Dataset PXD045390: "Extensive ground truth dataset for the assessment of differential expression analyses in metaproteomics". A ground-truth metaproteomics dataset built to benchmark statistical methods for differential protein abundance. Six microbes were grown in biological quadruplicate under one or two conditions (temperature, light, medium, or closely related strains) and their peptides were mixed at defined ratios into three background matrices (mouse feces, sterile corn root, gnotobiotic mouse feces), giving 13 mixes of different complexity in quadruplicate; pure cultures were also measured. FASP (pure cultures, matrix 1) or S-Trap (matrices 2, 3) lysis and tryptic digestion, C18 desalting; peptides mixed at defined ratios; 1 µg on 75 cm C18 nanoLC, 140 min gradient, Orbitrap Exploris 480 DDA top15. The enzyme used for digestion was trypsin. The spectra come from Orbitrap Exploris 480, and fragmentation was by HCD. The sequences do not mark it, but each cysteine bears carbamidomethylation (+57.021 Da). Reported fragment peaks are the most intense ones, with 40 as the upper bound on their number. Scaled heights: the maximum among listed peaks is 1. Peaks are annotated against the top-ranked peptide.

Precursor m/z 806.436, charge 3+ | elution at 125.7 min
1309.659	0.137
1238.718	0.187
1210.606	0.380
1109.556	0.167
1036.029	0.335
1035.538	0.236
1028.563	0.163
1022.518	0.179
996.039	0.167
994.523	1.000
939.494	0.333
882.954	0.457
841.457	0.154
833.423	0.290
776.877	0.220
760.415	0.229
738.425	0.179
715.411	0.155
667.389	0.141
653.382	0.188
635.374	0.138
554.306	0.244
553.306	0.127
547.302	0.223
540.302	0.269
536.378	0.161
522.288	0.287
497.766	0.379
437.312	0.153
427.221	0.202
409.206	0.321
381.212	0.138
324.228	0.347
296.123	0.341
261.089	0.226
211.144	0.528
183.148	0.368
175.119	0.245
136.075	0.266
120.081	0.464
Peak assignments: 175.119 -> y1 +R, 547.302 -> y5, 760.415 -> y7 +NV, 994.523 -> y9 +PH, 497.766 -> y9++, 1109.556 -> y10 +D, 1210.606 -> y11 +T, 1309.659 -> y12 +V, 776.877 -> y14++ +DQ, 833.423 -> y15++ +L, 882.954 -> y16++ +V, 939.494 -> y17++ +L, 996.039 -> y18++ +L, 427.221 -> b4, 540.302 -> b5 +L, 653.382 -> b6 +L, 296.123 -> b3-H2O, 409.206 -> b4-H2O, 522.288 -> b5-H2O, 635.374 -> b6-H2O, 183.148 -> int(PL-CO), 211.144 -> int(PL), 324.228 -> int(PLL), 437.312 -> int(PLLL), 536.378 -> int(PLLLV)
First choice: ESPLLLVLDQVTDPHNVGAIMR
How sure: 99%
Calculated mass: 2416.2784 Da | Share of listed intensity explained: 70% | Precursor neutral mass: 2416.286 Da | Order not fixed by the main ion series: E1-L4, D9-Q10, P14-H15, N16-V17, G18-M21